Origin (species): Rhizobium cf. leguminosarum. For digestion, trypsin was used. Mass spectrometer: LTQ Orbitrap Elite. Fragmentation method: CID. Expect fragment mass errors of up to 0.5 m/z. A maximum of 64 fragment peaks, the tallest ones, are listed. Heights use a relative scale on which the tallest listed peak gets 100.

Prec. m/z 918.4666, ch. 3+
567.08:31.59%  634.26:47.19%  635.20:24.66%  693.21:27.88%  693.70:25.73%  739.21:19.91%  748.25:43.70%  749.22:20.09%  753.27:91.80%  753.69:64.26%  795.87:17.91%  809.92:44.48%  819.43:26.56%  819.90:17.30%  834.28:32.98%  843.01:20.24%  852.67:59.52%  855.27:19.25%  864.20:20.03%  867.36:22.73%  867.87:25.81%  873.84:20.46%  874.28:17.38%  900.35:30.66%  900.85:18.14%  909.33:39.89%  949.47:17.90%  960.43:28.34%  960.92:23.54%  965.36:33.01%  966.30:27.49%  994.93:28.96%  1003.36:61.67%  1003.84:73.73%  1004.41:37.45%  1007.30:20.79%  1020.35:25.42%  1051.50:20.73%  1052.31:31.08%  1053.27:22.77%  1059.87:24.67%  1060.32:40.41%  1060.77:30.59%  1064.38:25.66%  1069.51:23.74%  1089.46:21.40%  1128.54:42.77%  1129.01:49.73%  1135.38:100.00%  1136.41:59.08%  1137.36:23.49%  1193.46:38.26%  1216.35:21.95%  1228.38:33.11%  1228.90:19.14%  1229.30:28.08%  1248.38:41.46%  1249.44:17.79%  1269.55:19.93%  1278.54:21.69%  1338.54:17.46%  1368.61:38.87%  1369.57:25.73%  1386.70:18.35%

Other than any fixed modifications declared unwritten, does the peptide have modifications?
No reportable modification.

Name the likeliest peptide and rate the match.
VVVAEHLGSDTFLHIDADSIGMVTAR [98%]

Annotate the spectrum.
1135.38 = y11 | 753.27 = b14++ | 1003.36 = y19++ | 852.67 = y24+++ | 1136.41 = y11 iso1 | 1129.01 = y21++ | 634.26 = y6 | 809.92 = b15++ | 748.25 = b7 | 1248.38 = y12 | 1368.61 = b13 | 1193.46 = y22++ | 1228.38 = y23++ | 834.28 = y8 | 1060.77 = b20++ | 960.43 = b18++ | 693.21 = y13++ | 819.43 = y23+++ | 1369.57 = b13 iso1 | 1020.35 = y10 | 1059.87 = y20++ | 867.36 = b16++ | 1278.54 = y24++ | 1007.30 = b10 | 873.84 = y16++ | 749.22 = b7 iso1 | 795.87 = y22+++ | 949.47 = y9 | 1249.44 = y12 iso1

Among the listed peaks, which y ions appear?
y6, y8, y9, y10, y11, y12, y13, y16, y19, y20, y21, y22, y23 and y24.

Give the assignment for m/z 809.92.
Peak at m/z 809.92, assigned b15++: the first 15 residues (VVVAEHLGSDTFLHI), charge 2+.

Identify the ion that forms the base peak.
That peak, m/z 1135.38, is y11: the last 11 residues (DADSIGMVTAR), charge 1+.